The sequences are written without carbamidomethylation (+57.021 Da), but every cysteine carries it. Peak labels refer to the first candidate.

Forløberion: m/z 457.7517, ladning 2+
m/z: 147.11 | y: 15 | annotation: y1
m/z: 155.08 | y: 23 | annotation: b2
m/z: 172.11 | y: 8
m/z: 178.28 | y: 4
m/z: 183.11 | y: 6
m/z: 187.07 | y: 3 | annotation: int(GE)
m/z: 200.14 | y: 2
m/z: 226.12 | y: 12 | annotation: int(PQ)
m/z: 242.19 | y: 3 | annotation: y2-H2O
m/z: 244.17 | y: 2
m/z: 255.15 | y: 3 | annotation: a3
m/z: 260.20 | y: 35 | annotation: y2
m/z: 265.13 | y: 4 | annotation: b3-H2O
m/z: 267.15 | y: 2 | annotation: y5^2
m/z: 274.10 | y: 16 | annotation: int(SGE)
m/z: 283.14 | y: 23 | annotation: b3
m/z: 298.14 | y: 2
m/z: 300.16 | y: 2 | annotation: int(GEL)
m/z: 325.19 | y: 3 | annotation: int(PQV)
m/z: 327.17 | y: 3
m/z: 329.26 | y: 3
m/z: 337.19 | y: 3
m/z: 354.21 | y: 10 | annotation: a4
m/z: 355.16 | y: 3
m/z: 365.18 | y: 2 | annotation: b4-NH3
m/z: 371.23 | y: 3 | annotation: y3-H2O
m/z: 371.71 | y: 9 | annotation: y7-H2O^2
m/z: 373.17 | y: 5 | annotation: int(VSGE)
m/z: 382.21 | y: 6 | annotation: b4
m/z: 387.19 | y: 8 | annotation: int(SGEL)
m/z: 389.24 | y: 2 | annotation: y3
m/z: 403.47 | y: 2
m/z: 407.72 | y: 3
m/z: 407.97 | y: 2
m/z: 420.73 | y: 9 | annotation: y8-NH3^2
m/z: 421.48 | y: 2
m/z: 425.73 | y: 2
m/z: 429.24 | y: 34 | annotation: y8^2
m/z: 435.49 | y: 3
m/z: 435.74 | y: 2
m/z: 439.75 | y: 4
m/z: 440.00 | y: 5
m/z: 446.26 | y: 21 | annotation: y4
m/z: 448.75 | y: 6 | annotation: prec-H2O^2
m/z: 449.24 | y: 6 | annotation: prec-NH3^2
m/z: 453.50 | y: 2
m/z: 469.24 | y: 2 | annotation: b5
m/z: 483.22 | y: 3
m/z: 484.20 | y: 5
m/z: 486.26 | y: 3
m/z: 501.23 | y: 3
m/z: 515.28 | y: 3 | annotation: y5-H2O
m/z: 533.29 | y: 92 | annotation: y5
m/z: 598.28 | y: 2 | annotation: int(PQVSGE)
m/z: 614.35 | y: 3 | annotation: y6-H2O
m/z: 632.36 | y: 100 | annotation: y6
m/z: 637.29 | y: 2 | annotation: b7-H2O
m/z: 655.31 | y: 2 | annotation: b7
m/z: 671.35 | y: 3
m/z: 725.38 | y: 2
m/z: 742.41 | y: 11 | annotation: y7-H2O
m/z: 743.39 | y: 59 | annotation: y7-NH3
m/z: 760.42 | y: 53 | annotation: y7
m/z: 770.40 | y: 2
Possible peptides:
1. GPQVSGELK, very strong, 99%
Error: +2.1 ppm
Matched intensity: 87%
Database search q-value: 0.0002
Protein: Neuroblast differentiation-associated protein AHNAK (AHNAK, Q09666)
Residues: 5426-5434
Observed mass: 913.489 Da
Residues whose order the peaks leave open: none

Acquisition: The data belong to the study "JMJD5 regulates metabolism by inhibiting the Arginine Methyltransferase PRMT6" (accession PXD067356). Species listed for the study: Homo sapiens and Mus musculus. The digesting enzyme was trypsin. The measurements used Orbitrap Fusion Lumos as the mass spectrometer and HCD for fragmentation.